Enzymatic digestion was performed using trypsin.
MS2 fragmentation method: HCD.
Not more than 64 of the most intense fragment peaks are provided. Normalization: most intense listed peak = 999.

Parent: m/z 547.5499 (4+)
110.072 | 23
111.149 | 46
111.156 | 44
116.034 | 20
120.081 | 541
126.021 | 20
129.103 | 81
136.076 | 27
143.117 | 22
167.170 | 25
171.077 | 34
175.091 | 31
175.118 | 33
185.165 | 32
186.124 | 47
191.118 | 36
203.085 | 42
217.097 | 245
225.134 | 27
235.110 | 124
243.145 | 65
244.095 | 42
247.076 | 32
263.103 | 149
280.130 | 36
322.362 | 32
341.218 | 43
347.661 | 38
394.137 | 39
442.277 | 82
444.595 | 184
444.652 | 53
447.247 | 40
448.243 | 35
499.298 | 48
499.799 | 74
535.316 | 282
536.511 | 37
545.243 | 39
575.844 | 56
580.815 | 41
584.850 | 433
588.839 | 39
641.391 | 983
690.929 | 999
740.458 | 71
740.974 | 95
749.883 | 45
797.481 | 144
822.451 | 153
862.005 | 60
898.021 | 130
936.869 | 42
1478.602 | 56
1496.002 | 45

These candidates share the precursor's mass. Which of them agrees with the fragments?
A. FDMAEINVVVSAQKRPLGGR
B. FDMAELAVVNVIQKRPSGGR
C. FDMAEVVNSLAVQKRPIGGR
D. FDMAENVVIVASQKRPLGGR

D fits best. Count of matched b and y ions: 8 for A, 6 for B, 7 for C and 12 for D.

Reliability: 0.99
Identified fragments: Imm-F = 120.081, internal MA-CO = 175.091, y1 = 175.118, internal MA = 203.085, a2 = 235.110, internal EN = 244.095, internal DM = 247.076, b2 = 263.103, b3 = 394.137, y5 = 499.298, y9²⁺ = 499.799, y10²⁺ = 535.316, y11-H2O²⁺ = 575.844, y11²⁺ = 584.850, y12²⁺ = 641.391, y13²⁺ = 690.929, y14²⁺ = 740.458, y15²⁺ = 797.481, y16²⁺ = 862.005